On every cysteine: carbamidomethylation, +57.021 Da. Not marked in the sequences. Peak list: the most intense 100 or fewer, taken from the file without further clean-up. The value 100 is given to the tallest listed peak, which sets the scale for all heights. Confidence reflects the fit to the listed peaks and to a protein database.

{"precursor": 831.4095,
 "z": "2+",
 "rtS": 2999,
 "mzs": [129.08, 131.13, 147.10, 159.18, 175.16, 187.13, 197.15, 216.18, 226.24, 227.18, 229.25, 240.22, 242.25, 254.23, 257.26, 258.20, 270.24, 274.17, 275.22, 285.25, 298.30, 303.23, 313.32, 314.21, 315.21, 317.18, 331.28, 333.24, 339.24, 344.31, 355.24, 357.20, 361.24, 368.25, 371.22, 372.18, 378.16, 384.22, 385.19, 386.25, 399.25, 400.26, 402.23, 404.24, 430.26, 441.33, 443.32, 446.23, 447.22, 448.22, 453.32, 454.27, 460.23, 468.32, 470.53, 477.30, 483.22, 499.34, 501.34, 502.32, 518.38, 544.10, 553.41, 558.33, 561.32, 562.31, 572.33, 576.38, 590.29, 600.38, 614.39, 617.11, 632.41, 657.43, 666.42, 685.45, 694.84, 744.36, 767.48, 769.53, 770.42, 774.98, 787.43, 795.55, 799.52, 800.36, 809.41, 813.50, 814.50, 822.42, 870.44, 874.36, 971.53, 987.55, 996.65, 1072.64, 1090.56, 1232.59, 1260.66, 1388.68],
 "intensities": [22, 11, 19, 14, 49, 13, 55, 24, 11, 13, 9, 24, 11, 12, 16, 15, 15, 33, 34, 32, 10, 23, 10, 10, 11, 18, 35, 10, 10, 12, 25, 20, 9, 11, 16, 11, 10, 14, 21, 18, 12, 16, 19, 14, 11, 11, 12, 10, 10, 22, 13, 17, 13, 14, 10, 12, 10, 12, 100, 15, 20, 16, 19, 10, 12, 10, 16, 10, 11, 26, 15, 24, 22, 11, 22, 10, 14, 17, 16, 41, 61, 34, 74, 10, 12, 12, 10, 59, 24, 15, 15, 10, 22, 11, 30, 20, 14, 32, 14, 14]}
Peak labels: 175.16 [y1 +R], 361.24 [y3 +SV], 448.22 [y4 +S], 561.32 [y5 +I], 632.41 [y6 +A], 769.53 [y7 +H], 870.44 [y8 +T], 971.53 [y9 +T], 1072.64 [y10 +T], 1232.59 [y11 +C], 666.42 [y12++ +V], 774.98 [y14++ +CG], 331.28 [b3 +ICG], 430.26 [b4 +V], 590.29 [b5 +C], 614.39 [y6-H2O], 572.33 [b5-H2O], 303.23 [a3], 402.23 [a4], 274.17 [b2 or y2], 694.84 [y13++ or b13++], 1388.68 [b13 or y13], 822.42 [prec-H2O++]
Leading candidate: ICGVCTTTHAISSVR
P(correct): 99%
PTMs: only the fixed ones; Chemical formula: C67H116N22O23S2; Precursor mass error: +1.2 ppm; Explained intensity: 26%

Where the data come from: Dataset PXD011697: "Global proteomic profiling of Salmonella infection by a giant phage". Sample origin: Salmonella phage SPN3US. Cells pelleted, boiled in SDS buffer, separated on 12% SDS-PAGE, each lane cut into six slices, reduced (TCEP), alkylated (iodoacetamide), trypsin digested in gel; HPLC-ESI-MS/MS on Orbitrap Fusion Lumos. Conditions of this sample: material: cells; medium: M9CA medium with glucose. Proteins were cut into peptides with trypsin. Measurements were performed with Orbitrap Fusion Lumos as the instrument. Low-resolution MS/MS; allow 0.5 m/z on fragment masses.